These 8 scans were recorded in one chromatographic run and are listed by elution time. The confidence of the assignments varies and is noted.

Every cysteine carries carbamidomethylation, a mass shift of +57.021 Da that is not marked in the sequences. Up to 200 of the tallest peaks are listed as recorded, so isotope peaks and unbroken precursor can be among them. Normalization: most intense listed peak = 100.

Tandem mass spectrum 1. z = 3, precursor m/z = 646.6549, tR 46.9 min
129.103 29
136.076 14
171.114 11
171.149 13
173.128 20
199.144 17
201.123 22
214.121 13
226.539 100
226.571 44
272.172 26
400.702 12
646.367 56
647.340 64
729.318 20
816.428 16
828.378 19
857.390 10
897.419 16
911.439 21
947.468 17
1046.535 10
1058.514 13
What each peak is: 171.149 a2, 199.144 b2, 272.172 y2, 816.428 y7, 947.468 y8, 1046.535 y9
Likeliest peptide: VVVTSSCASVMTVQSEPR as its M+1 isotope
ID confidence: strong
Other possibilities: -
Modifications: only the fixed ones; Elemental formula: C79H137N23O29S2; Theoretical neutral mass: 1935.9394 Da; Backbone bonds with an ion: 5 of 17

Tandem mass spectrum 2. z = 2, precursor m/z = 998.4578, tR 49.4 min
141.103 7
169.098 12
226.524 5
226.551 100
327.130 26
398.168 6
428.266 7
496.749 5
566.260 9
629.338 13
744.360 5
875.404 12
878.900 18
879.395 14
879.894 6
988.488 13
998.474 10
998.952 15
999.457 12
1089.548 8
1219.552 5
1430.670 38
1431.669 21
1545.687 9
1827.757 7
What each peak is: -
Likeliest peptide: unknown

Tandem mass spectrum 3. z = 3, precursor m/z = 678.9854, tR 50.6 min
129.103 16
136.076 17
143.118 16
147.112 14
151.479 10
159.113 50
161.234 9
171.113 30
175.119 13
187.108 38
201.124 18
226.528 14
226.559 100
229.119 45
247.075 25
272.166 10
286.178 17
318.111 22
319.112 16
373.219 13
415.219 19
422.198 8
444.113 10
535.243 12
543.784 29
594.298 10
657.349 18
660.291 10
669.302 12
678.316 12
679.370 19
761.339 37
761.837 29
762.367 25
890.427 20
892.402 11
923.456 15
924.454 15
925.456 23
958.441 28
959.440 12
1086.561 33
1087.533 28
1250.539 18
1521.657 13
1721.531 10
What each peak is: 136.076 immonium Y, 159.113 a2, 175.119 y1, 187.108 b2, 286.178 b3, 373.219 y3, 415.219 b4, 535.243 y9-H2O++, 657.349 y5, 660.291 y11-H2O++, 669.302 y11++, 761.339 y13++, 761.837 y13++ 13C, 958.441 y8, 959.440 y8 13C, 1250.539 y10, 1521.657 y13
Likeliest peptide: SVVEVPSSYEGEDHFTPR
ID confidence: very strong
Other possibilities: -
Modifications: none; Elemental formula: C89H131N23O32; Theoretical neutral mass: 2033.9330 Da; Backbone bonds with an ion: 10 of 17

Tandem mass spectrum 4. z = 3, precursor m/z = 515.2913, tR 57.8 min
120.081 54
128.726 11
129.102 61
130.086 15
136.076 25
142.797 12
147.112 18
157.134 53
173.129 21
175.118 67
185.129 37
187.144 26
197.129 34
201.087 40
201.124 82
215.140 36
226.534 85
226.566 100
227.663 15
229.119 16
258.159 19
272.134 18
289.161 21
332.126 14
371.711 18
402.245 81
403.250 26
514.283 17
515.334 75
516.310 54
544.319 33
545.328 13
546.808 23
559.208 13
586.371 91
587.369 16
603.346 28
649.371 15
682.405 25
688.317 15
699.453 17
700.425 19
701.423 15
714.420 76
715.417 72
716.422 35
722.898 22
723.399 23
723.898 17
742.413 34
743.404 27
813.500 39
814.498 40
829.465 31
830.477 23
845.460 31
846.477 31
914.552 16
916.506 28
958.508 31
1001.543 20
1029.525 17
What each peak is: 120.081 immonium F, 175.118 y1, 272.134 y2-NH3, 289.161 y2, 402.245 y3, 403.250 y3 13C, 586.371 y5, 587.369 y5 13C, 649.371 y11++, 682.405 b6-H2O, 700.425 b6, 701.423 b6 13C, 722.898 y12++, 723.399 y12++ 13C, 723.898 y12++ 13C2, 829.465 b7, 958.508 b8, 1001.543 a9, 1029.525 b9
Likeliest peptide: VFRLPSD[+14.0157]EAIINR
ID confidence: weak
Other possibilities: VFR[+14.0157]LPSDEAIINR [very weak]; VFRLPSDE[+14.0157]AIINR [very weak]
Too few site-determining ions to place the modification firmly.

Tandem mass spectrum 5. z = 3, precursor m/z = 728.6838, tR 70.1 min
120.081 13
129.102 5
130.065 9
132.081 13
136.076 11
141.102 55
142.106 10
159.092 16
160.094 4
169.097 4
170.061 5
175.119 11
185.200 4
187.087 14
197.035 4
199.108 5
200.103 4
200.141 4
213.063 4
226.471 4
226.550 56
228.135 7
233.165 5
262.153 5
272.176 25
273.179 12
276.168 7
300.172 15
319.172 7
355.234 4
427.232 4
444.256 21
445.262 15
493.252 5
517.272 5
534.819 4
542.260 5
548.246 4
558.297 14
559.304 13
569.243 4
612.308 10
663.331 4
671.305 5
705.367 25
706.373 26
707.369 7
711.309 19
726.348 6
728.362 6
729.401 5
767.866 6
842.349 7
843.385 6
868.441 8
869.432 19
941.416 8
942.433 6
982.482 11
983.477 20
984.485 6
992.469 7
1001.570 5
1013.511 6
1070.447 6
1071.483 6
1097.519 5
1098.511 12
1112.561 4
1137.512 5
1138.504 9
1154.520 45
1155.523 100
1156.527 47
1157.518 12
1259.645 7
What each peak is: 120.081 immonium F, 136.076 immonium Y, 175.119 y1, 199.108 b2, 262.153 y2, 319.172 y3, 548.246 y5, 612.308 b11-H2O++, 711.309 y6, 842.349 y7, 941.416 y8, 983.477 y17-H2O++, 992.469 y17++, 1013.511 b9, 1070.447 y9, 1112.561 b10
Likeliest peptide: TPAIDRDPFVEVMYNDGSR as its M+2 isotope
ID confidence: very strong
Other possibilities: -
Modifications: none; Elemental formula: C94H144N26O32S; Theoretical neutral mass: 2181.0161 Da; Backbone bonds with an ion: 10 of 18

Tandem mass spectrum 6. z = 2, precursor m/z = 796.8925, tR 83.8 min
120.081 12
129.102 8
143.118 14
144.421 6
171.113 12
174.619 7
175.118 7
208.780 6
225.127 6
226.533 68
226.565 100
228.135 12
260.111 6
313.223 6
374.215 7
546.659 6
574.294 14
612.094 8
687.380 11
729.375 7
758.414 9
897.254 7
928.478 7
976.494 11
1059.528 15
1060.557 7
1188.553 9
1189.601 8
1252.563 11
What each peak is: 143.118 a2, 171.113 b2, 175.118 y1, 228.135 b3, 374.215 y4, 574.294 y6, 687.380 y7, 758.414 y8, 976.494 y10, 1059.528 y11-CH4SO, 1252.563 y12
Likeliest peptide: GLGLEM[+15.9949]SMALAEAGAR
ID confidence: strong
Other possibilities: -
Modifications: oxidation on M6; Elemental formula: C65H113N19O23S2; Theoretical neutral mass: 1591.7698 Da; Backbone bonds with an ion: 9 of 15

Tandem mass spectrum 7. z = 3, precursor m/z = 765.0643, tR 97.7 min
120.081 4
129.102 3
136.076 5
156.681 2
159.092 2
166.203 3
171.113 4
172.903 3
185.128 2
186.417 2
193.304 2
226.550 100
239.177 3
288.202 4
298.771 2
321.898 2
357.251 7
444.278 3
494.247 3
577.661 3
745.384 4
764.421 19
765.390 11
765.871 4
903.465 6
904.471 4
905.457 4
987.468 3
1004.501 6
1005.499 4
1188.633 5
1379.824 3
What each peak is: 129.102 y1-H2O, 136.076 immonium Y, 159.092 immonium W, 171.113 b2, 357.251 y3, 444.278 y4, 494.247 y9-NH3++, 745.384 y6, 903.465 y8, 904.471 y8 13C, 987.468 b9-H2O, 1004.501 y9, 1005.499 y9 13C, 1188.633 y11
Likeliest peptide: VAILDDYQSVALTSADWSPLK as its M+1 isotope
ID confidence: strong
Other possibilities: -
Modifications: none; Elemental formula: C104H162N24O34; Theoretical neutral mass: 2291.1685 Da; Backbone bonds with an ion: 7 of 20

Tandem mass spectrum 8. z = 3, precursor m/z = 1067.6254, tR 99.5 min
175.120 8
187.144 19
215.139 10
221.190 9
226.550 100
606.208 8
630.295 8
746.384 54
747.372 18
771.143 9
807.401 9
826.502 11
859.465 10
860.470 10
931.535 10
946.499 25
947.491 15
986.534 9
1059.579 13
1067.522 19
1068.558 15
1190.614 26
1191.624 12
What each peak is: 175.120 y1, 187.144 a2, 215.139 b2, 746.384 y7, 859.465 y8, 860.470 y8 13C, 946.499 y9, 1059.579 y10, 1190.614 y11, 1191.624 y11 13C
Likeliest peptide: TISSTTLLLVLSLVLAVLAVMLSLPSSQTAR as its M+3 isotope
ID confidence: weak
Other possibilities: -

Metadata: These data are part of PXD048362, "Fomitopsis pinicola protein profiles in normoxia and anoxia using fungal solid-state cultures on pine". Organism: Fomitopsis pinicola. Digestion of the proteins employed trypsin. Acquisition instrument: Orbitrap Exploris 480.